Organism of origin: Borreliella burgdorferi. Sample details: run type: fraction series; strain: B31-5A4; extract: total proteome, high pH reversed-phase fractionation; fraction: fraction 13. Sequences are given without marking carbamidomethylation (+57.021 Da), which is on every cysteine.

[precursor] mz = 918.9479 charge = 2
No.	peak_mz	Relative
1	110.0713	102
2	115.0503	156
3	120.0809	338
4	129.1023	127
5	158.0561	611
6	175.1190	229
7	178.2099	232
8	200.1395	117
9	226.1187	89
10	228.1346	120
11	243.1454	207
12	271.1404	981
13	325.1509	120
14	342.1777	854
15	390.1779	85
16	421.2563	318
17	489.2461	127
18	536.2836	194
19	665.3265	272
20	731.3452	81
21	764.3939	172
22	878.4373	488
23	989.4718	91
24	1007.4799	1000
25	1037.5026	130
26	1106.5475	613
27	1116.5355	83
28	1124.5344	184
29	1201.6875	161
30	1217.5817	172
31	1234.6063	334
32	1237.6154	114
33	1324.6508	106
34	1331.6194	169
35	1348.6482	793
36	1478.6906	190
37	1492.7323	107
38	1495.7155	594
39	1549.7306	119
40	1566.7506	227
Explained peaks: imm F (120.0809) | y1 (175.1190) | int QV-CO (200.1395) | int QV (228.1346) | int NQV (342.1777) | int FNQ (390.1779) | y3 (421.2563) | int FNQV (489.2461) | y4 (536.2836) | y5 (665.3265) | y6 (764.3939) | y7 (878.4373) | y8-H2O (989.4718) | y8 (1007.4799) | y9 (1106.5475) | y10-NH3 (1217.5817) | y10 (1234.6063) | y11-NH3 (1331.6194) | y11 (1348.6482) | y12-NH3 (1478.6906) | y12 (1495.7155) | y13-NH3 (1549.7306) | y13 (1566.7506)
Plausible peptides: {"(+42.01)-N(+0.98)IAFNQVENVEDFVR": "90%"}
Elemental formula: C81H121N21O28 | Mass error: +6.7 ppm | Intensity explained: 68% | Bonds covered: 12 of 14 | Observed mass: 1835.881 Da | Residues whose order the peaks leave open: N1-I2, F13-V14